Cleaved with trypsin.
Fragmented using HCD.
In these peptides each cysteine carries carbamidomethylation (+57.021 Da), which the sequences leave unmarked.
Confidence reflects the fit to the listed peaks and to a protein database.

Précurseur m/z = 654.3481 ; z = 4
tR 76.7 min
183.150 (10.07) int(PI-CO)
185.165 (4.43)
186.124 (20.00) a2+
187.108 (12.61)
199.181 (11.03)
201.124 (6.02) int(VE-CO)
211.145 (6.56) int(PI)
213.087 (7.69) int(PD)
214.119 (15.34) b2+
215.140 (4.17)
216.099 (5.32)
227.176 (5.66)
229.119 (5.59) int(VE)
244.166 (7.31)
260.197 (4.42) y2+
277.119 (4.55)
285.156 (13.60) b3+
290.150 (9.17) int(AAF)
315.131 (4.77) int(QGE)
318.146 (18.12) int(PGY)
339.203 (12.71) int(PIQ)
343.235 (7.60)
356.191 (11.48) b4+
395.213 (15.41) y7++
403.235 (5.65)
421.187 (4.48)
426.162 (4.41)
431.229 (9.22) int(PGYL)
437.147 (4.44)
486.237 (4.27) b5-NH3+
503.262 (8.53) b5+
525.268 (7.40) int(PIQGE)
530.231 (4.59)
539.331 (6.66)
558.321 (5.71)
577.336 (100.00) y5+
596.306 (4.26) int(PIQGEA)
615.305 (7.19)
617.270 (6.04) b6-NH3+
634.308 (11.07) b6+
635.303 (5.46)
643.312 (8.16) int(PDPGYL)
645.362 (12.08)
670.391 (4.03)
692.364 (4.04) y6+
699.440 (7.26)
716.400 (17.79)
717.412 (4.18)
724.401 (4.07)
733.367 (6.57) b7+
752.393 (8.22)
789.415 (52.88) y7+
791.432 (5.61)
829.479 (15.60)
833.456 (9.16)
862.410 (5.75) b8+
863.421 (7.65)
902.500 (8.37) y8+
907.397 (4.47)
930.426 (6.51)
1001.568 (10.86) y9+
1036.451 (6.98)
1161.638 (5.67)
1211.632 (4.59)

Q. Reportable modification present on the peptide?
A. No, nothing to report.

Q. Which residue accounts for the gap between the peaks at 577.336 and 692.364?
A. The step is 115.028; aspartate (D) has residue mass 115.027 and matches it.

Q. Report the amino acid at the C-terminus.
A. Lysine, symbol K.

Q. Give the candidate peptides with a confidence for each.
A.
1. NVAAFMVEPIQGEAGVVLPDPGYLK	very strong

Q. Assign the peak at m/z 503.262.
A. m/z 503.262 is b5+: the first 5 residues (NVAAF), charge 1+.

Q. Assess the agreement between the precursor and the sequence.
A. Computed m/z 654.3451, giving +4.6 ppm error.

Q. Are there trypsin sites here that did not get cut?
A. Zero missed sites.